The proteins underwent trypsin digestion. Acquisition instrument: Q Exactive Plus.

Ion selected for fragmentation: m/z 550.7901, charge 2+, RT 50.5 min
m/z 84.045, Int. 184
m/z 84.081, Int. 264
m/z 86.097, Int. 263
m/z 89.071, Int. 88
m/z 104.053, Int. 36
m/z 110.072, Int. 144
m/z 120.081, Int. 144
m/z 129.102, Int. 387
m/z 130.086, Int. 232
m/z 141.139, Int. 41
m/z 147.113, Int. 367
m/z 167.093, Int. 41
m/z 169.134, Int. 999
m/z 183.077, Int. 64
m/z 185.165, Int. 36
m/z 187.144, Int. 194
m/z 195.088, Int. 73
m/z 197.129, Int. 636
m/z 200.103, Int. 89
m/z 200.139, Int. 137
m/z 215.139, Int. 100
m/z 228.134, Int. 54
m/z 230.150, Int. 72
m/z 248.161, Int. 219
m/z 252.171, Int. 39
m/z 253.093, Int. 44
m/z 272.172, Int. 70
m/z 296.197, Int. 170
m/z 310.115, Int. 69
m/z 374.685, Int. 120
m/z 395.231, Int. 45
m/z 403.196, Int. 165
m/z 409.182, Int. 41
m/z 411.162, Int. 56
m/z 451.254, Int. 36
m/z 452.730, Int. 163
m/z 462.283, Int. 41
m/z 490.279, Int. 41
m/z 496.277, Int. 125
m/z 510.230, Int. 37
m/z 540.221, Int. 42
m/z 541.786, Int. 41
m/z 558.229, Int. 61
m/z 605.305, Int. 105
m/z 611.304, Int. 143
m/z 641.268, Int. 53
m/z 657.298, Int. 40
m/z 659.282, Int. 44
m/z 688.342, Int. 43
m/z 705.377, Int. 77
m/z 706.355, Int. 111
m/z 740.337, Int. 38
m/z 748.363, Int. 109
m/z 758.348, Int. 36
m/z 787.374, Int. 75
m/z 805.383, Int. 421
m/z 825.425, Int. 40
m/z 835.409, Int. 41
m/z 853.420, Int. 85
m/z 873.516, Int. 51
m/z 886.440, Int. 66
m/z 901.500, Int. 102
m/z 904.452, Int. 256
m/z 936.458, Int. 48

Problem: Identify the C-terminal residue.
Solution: K (lysine).

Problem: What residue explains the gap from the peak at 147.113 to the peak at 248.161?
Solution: Subtraction gives 101.048, which matches the residue mass of threonine (T) (101.048).

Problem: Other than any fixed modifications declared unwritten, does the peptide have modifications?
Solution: Yes, the peptide has oxidation on M2.

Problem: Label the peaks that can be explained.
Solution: y1 +K (147.11) | y2 +T (248.16) | y3 +F (395.23) | y5 +SE (611.30) | y7 +TL (825.43) | b4 (490.28) | b6 +SE (706.36) | b7 +F (853.42) | y1-H2O (129.10) | y1-NH3 (130.09) | y2-H2O (230.15) | b6-H2O (688.34) | b7-H2O (835.41) | b8-H2O (936.46) | prec-H2O(2+) (541.79) | imm. E-H2O (84.05) | imm. K-NH3 (84.08) | imm. L/I (86.10) | imm. M (104.05) | imm. F (120.08)

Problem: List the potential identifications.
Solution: KM[+15.9949]TLSEFTK
Match confidence: fairly confident, 90%

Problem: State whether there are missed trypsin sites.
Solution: 1, namely after K1.

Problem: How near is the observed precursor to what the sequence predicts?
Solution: We calculate m/z 550.7864, so the error is +6.6 ppm.

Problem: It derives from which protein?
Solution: Eukaryotic translation initiation factor 4B2 (EIF4B2, Q9SAD7), residues 53 to 61; it is shared, with other genes numbering 1.

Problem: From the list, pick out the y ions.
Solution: y1, y2, y3, y5 and y7.